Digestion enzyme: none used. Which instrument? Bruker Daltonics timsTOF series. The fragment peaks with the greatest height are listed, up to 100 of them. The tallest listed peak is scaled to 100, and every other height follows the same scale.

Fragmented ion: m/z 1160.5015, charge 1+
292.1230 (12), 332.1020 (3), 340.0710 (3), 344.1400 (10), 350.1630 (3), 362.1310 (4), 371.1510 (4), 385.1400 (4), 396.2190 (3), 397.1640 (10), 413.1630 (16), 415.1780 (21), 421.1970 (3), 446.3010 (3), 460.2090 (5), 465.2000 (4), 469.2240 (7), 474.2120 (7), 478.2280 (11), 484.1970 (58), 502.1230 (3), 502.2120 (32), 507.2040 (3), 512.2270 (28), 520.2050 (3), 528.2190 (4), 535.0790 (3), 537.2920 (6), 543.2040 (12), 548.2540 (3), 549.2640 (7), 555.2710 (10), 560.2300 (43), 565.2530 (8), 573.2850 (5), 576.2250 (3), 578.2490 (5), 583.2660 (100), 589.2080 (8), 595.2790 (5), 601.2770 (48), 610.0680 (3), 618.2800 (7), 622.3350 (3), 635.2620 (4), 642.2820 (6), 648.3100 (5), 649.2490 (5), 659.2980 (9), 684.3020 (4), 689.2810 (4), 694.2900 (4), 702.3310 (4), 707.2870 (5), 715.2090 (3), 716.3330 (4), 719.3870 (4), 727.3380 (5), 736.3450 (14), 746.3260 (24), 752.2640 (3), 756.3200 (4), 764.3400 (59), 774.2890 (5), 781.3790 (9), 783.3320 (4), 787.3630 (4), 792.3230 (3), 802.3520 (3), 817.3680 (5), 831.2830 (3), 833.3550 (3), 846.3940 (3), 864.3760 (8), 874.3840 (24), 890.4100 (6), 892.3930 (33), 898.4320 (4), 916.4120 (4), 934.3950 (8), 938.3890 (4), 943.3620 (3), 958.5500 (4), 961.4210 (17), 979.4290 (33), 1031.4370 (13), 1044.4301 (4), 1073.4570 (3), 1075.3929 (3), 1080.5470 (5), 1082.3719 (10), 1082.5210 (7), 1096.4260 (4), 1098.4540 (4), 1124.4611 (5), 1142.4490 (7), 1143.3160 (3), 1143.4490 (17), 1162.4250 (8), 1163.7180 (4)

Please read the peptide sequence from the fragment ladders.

The precursor's neutral mass is 1159.494 Da, given m/z 1160.5015 and charge 1+.

Start at 19.018 (water plus a proton) and follow the y series from the C-terminus:
y? 397.1640: +378.1462 = an open gap
y? 560.2300: +163.0660 = Y
y? 659.2980: +99.0680 = V
y? 746.3260: +87.0280 = S
y? 817.3680: +71.0420 = A
Difference between MH+ and the last y ion: 343.13 = an open gap

b series | from N-terminus | start H+ (1.007):
b? 344.1400: +343.1327 = an open gap
b? 415.1780: +71.0380 = A
b? 502.2120: +87.0340 = S
b? 601.2770: +99.0650 = V
b? 764.3400: +163.0630 = Y
b? 892.3930: +128.0530 = Q
b? 979.4290: +87.0360 = S
From the last b ion to the whole peptide (MH+, less water): 163.06 = Y

Together the steps give <gap 343.1327>ASVYQSY, with each open stretch written as its mass.

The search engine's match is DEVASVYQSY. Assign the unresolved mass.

Gap 343.1327 -> DEV (343.138)
The whole peptide comes to 1159.503 Da, against 1159.494 measured.

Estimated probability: 99%
Peaks accounted for:
m/z 292.1230: int. YQ
m/z 344.1400: b3
m/z 350.1630: int. SVY
m/z 397.1640: y3
m/z 415.1780: b4
m/z 474.2120: a5
m/z 478.2280: int. SVYQ
m/z 484.1970: b5-H2O
m/z 502.2120: b5
m/z 560.2300: y4
m/z 573.2850: a6
m/z 583.2660: b6-H2O
m/z 601.2770: b6
m/z 642.2820: y5-NH3
m/z 659.2980: y5
m/z 736.3450: a7
m/z 746.3260: y6
m/z 764.3400: b7
m/z 817.3680: y7
m/z 874.3840: b8-H2O
m/z 892.3930: b8
m/z 898.4320: y8-H2O
m/z 961.4210: b9-H2O
m/z 979.4290: b9